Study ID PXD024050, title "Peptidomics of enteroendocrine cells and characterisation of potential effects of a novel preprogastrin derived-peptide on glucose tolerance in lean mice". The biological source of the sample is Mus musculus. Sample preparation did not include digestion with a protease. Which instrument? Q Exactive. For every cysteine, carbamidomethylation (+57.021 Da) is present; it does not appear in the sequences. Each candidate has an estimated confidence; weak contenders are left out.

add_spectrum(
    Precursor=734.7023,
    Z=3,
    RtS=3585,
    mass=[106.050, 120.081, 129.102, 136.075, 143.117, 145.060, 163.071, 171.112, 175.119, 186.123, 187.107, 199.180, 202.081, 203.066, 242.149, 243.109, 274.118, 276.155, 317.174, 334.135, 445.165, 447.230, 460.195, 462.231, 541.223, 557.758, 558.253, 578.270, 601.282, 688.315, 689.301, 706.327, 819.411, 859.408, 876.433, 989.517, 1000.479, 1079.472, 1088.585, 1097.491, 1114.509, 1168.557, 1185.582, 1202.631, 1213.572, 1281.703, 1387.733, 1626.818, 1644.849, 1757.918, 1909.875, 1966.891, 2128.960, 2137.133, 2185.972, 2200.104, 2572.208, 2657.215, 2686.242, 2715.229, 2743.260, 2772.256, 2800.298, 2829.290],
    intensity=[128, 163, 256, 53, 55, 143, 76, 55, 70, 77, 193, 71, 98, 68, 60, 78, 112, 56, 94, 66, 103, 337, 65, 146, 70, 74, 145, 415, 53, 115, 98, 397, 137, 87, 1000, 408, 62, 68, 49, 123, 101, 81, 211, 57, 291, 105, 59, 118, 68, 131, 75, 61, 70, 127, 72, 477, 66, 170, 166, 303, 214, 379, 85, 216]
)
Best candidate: SDNQLQEGKNVIGLQMGTNR
Confidence: 0.99
Elemental formula: C89H152N30O33S
Calculated mass: 2201.0859 Da
Intensity explained: 53%
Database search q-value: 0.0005
Precursor neutral mass: 2201.085 Da
Order taken from the database: S1-D2, N3-Q4, Q6-E7, G8-K9, G17-N19
Fragment ions: 143.117 (internal IG-CO), 171.112 (internal IG), 175.119 (y1), 186.123 (internal GK), 203.066 (b2), 242.149 (internal QL), 243.109 (internal NQ), 445.165 (b4), 447.230 (y4), 541.223 (b5-NH3), 557.758 (b10 2+), 558.253 (b5), 578.270 (y5), 688.315 (y6-H2O), 689.301 (y6-NH3), 706.327 (y6), 819.411 (y7), 859.408 (y8-NH3), 876.433 (y8), 989.517 (y9), 1088.585 (y10), 1097.491 (b10-NH3), 1114.509 (b10), 1185.582 (a11), 1202.631 (y11), 1213.572 (b11), 1387.733 (y13), 1626.818 (y15-H2O), 1644.849 (y15), 1757.918 (y16)